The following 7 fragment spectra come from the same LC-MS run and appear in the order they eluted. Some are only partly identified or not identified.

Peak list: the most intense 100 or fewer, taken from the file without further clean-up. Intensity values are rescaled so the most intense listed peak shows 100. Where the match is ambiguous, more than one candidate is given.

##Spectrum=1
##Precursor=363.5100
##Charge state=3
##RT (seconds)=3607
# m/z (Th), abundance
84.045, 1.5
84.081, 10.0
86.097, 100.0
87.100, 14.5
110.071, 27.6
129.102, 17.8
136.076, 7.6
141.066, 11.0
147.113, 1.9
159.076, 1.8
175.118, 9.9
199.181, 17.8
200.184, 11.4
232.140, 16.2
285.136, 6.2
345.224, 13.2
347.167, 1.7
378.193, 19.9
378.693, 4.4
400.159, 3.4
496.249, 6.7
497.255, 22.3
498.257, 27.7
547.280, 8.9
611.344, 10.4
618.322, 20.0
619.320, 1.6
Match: ADFHASDIGR
Posterior probability: 99%
Mods: none
Mass error: +3.2 ppm
Share of listed intensity explained: 63%
Backbone bonds with an ion: 6 of 9
Annotation:
| m/z | ion |
|---|---|
| 175.12 | y1 |
| 232.14 | y2 |
| 345.22 | y3 |
| 547.28 | y5 |
| 618.32 | y6 |
| 378.19 | y7^2 |
| 159.08 | a2 |
| 285.14 | int FH |
| 400.16 | int DFH |
| 86.10 | Imm-L/I |
| 110.07 | Imm-H |
| 87.10 | Imm-L/I 13C |
| 378.69 | y7^2 13C |
| 619.32 | y6 13C |

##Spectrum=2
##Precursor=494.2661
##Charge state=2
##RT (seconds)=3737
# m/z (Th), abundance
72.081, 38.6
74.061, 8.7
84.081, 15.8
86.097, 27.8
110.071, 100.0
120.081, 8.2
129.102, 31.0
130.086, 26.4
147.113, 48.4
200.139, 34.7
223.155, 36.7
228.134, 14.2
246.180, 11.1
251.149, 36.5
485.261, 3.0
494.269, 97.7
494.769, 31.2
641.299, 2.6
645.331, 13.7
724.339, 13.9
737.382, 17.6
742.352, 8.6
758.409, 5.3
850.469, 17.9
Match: HLNEFTVK
Posterior probability: 99%
Mods: none
Mass error: -0.9 ppm
Share of listed intensity explained: 97%
Backbone bonds with an ion: 5 of 7
Annotation:
| m/z | ion |
|---|---|
| 147.11 | y1 |
| 246.18 | y2 |
| 737.38 | y6 |
| 850.47 | y7 |
| 251.15 | b2 |
| 641.30 | b5 |
| 742.35 | b6 |
| 129.10 | y1-H2O |
| 130.09 | y1-NH3 |
| 724.34 | b6-H2O |
| 223.16 | a2 |
| 485.26 | precursor-H2O^2 |
| 494.27 | precursor^2 |
| 200.14 | int LN-CO |
| 228.13 | int LN |
| 72.08 | Imm-V |
| 74.06 | Imm-T |
| 84.08 | Imm-K-NH3 |
| 86.10 | Imm-L/I |
| 110.07 | Imm-H |
| 120.08 | Imm-F |
| 494.77 | precursor^2 13C |

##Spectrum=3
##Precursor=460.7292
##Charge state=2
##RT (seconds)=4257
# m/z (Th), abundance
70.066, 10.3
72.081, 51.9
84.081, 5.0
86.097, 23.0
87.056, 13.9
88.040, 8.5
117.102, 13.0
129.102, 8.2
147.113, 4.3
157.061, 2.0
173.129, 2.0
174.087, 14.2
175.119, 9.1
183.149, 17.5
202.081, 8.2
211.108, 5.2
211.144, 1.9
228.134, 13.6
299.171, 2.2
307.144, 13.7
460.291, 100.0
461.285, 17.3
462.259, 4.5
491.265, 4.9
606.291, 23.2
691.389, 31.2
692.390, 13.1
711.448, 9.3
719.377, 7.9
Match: NSLDALC(cam)K
Posterior probability: 99%
Mods: carbamidomethylation on C7
Mass error: +0.6 ppm
Share of listed intensity explained: 31%
Backbone bonds with an ion: 5 of 7
Annotation:
| m/z | ion |
|---|---|
| 147.11 | y1 |
| 307.14 | y2 |
| 491.27 | y4 |
| 606.29 | y5 |
| 719.38 | y6 |
| 202.08 | b2 |
| 129.10 | y1-H2O |
| 87.06 | a1 |
| 174.09 | a2 |
| 84.08 | Imm-K-NH3 |
| 86.10 | Imm-L/I |
| 88.04 | Imm-D |

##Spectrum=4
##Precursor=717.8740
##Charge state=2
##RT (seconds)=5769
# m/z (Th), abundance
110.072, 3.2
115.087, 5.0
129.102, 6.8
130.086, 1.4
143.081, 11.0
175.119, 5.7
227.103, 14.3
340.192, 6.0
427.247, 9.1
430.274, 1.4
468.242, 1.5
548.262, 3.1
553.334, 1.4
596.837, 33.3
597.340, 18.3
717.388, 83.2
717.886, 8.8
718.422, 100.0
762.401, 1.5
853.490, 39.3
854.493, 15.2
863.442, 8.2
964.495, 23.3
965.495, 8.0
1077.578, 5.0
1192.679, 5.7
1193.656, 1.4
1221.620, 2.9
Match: AAAGSITTTLTDANK
Posterior probability: 99%
Mods: none
Mass error: -1.9 ppm
Share of listed intensity explained: 18%
Backbone bonds with an ion: 7 of 14
Annotation:
| m/z | ion |
|---|---|
| 548.26 | y5 |
| 762.40 | y7 |
| 863.44 | y8 |
| 964.50 | y9 |
| 1077.58 | y10 |
| 1221.62 | y12 |
| 143.08 | b2 |
| 129.10 | y1-H2O |
| 130.09 | y1-NH3 |
| 115.09 | a2 |
| 965.50 | y9 13C |

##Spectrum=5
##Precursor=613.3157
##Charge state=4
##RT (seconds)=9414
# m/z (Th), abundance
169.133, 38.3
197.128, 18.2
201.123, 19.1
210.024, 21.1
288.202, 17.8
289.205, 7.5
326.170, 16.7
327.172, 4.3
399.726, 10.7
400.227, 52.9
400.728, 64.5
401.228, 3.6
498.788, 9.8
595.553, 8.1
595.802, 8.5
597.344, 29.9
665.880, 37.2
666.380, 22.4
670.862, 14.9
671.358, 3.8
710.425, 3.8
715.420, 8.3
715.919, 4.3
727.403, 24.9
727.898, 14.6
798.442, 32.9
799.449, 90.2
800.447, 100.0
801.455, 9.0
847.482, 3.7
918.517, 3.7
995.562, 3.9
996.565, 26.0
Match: APNNQHC(cam)AQVGELLAHIHLATR
Posterior probability: 90%
Mods: carbamidomethylation on C7
Mass error: -2.4 ppm
Share of listed intensity explained: 18%
Backbone bonds with an ion: 7 of 21
Annotation:
| m/z | ion |
|---|---|
| 597.34 | y5 |
| 710.43 | y6 |
| 847.48 | y7 |
| 918.52 | y8 |
| 665.88 | y12^2 |
| 715.42 | y13^2 |
| 595.55 | y21^4 |
| 595.80 | y21^4 13C |
| 666.38 | y12^2 13C |
| 715.92 | y13^2 13C |

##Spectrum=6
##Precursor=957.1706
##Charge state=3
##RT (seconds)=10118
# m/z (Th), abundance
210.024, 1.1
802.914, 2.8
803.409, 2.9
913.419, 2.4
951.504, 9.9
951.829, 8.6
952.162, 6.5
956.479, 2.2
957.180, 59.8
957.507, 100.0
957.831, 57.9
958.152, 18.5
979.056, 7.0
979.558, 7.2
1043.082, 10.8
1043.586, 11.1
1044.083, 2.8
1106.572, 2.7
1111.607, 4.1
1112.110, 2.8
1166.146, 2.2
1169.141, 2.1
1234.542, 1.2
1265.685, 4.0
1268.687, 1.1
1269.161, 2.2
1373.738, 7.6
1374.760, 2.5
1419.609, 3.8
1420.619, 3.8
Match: GYIAENHGAPLRLPDLGPIGSNGLANPR
Posterior probability: 20%
Alternative assignments: GYIAENHGAPLRIPDLGPIGSNGLANPR 20%; GYIAENHGAPLRIPDLGPLGSNGLANPR 10%; GYLAENHGAPLRLPDLGPIGSNGLANPR 10%
Annotation for the first candidate:
| m/z | ion |
|---|---|
| 1265.69 | y13 |
| 979.06 | y19^2 |
| 1043.08 | y21^2 |
| 1111.61 | y22^2 |
| 1268.69 | y25^2 |
| 913.42 | b9 |
| 802.91 | b15^2 |
| 951.50 | precursor-NH3^3 |
| 957.18 | precursor^3 |
| 803.41 | b15^2 13C |
| 957.51 | precursor^3 13C |
| 979.56 | y19^2 13C |
| 1043.59 | y21^2 13C |
| 1044.08 | y21^2 13C2 |
| 1112.11 | y22^2 13C |

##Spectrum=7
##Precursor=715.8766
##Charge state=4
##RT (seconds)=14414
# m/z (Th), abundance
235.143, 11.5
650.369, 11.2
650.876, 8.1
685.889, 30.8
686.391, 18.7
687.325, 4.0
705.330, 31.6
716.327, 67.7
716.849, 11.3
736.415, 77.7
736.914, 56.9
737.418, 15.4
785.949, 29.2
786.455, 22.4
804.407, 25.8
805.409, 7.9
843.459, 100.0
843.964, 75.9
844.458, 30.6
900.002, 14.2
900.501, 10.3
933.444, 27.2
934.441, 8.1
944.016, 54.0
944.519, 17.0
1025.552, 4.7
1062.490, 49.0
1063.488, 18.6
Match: VAHFSYVEEIDVTALEALRQQLNSK
Posterior probability: 90%
Mods: none
Mass error: +0.2 ppm
Share of listed intensity explained: 80%
Backbone bonds with an ion: 9 of 24
Annotation:
| m/z | ion |
|---|---|
| 650.37 | y11^2 |
| 685.89 | y12^2 |
| 736.42 | y13^2 |
| 785.95 | y14^2 |
| 843.46 | y15^2 |
| 900.00 | y16^2 |
| 705.33 | b6 |
| 804.41 | b7 |
| 933.44 | b8 |
| 1062.49 | b9 |
| 687.33 | b6-H2O |
| 650.88 | y11^2 13C |
| 686.39 | y12^2 13C |
| 736.91 | y13^2 13C |
| 737.42 | y13^2 13C2 |
| 786.46 | y14^2 13C |
| 805.41 | b7 13C |
| 843.96 | y15^2 13C |
| 844.46 | y15^2 13C2 |
| 900.50 | y16^2 13C |
| 934.44 | b8 13C |
| 1063.49 | b9 13C |

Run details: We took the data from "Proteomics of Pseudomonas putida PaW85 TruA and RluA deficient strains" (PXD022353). organism=Pseudomonas putida KT2440. Recorded for this sample: strain: PaW85 (KT2440 isogenic); material: whole cells; genotype: wild type; medium: M9 glucose + casamino acids; time: mid-log phase. Protease used: trypsin. Instrument of acquisition: LTQ Orbitrap XL.